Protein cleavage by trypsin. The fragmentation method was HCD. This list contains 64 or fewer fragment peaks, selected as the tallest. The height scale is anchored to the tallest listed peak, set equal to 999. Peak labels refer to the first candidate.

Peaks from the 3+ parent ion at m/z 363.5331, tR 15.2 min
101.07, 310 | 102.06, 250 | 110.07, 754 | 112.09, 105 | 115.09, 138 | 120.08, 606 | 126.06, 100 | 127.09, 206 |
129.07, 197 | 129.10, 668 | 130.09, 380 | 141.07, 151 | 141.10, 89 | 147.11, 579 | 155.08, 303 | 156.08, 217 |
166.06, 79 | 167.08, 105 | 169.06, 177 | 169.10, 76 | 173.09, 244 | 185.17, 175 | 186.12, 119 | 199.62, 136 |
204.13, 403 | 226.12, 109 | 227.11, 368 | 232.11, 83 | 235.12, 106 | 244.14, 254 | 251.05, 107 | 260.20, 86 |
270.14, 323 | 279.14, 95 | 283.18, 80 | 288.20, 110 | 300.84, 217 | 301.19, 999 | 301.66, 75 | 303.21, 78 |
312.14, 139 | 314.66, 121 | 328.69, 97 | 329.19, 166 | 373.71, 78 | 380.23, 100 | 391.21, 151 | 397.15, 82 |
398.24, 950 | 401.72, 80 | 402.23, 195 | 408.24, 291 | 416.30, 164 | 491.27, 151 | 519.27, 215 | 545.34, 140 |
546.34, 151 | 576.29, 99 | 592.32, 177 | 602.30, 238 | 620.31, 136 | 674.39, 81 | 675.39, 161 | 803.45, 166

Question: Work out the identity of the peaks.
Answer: 101.07 (imm Q), 112.09 (imm R-NH3), 120.08 (imm F), 129.10 (y1-H2O), 130.09 (y1-NH3), 147.11 (y1), 186.12 (y2-H2O), 199.62 (y4++), 204.13 (y2), 227.11 (b2-NH3), 244.14 (b2), 270.14 (int TAP), 283.18 (y3-H2O), 301.19 (y3), 301.66 (b5-H2O++), 380.23 (y4-H2O), 391.21 (b3), 398.24 (y4), 491.27 (a4), 519.27 (b4), 592.32 (a5), 602.30 (b5-H2O), 620.31 (b5)

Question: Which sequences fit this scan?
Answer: SRFQTAPPGK
Probability correct: 0.99

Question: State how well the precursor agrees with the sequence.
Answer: Compared with the calculated m/z (363.5331), the error amounts to 0.0 ppm.

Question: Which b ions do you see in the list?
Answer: b2, b3, b4 and b5.

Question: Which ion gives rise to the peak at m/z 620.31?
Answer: Identity of m/z 620.31: b5 - the first 5 residues (SRFQT), charge 1+.

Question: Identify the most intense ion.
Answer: The peak at m/z 301.19 is y3: the last 3 residues (PGK), charge 1+.